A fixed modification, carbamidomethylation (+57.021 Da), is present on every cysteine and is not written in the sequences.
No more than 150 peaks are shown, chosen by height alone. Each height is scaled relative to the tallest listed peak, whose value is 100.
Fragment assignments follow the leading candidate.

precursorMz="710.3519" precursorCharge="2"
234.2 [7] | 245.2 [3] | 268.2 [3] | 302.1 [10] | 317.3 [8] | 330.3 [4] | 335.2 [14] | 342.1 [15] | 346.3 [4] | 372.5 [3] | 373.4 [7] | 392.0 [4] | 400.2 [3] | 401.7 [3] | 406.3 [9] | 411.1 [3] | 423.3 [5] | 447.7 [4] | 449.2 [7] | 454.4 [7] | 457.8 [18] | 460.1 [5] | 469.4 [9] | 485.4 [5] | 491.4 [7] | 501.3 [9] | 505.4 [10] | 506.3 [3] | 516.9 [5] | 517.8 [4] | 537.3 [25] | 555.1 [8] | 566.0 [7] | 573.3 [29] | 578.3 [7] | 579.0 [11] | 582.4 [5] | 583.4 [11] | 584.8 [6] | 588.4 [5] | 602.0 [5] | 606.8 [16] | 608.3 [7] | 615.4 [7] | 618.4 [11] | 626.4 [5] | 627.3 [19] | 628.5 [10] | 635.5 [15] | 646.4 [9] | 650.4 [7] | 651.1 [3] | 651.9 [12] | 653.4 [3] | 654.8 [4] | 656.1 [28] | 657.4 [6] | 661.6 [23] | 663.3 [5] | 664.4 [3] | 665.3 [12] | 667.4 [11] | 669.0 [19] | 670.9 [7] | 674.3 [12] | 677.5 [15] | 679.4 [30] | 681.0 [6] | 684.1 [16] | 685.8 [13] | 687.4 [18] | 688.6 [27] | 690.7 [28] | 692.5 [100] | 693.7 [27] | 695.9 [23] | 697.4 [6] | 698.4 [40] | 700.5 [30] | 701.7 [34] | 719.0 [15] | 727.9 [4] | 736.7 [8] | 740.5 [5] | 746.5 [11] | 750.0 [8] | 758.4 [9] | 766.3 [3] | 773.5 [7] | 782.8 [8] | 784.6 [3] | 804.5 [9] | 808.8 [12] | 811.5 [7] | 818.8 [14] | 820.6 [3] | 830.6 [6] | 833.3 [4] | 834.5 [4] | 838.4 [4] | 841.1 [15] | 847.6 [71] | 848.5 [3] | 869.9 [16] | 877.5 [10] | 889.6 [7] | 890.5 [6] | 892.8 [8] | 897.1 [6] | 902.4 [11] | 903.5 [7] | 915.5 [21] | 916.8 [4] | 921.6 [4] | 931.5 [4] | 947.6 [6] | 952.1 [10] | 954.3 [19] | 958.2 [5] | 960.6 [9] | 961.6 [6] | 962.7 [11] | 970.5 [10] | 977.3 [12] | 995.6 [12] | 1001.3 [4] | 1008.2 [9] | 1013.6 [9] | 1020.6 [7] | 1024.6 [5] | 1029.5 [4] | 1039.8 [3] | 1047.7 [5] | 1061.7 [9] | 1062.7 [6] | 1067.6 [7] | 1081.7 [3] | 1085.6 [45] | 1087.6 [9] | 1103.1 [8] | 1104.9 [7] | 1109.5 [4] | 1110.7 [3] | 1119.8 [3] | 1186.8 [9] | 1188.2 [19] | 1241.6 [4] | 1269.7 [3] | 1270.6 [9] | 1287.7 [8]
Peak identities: 234.2 y2, 335.2 y3, 505.4 y5, 618.4 y6, 746.5 y7, 847.6 y8, 960.6 y9, 1047.7 y10, 245.2 b2, 302.1 b3, 460.1 b5, 573.3 b6, 674.3 b7, 915.5 b9, 1085.6 b11, 1186.8 b12, 1067.6 b11-H2O, 1269.7 b13-H2O, 1270.6 b13-NH3, 701.7 prec-H2O++, 506.3 y5 13C, 848.5 y8 13C, 961.6 y9 13C
Best hit: DEGASITQLGITTN
How sure: near certain
Mods: none
Monoisotopic mass: 1418.6889 Da
Explained intensity: 21%
Bonds covered: 10 of 13
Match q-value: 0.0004
Cleavage: one end was not made by the enzyme
Stretches of unproven order: D1-E2, G10-I11, T13-N14

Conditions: Taxon: Canis lupus familiaris. The sample: treatment: GST-galectin 8 pull-down; extract: apical biotinylation and two-step affinity purification. The peptides result from digestion with trypsin. The instrument was LTQ Orbitrap Elite, and the fragmentation method was CID. MS2 resolution: low (0.5 m/z tolerance).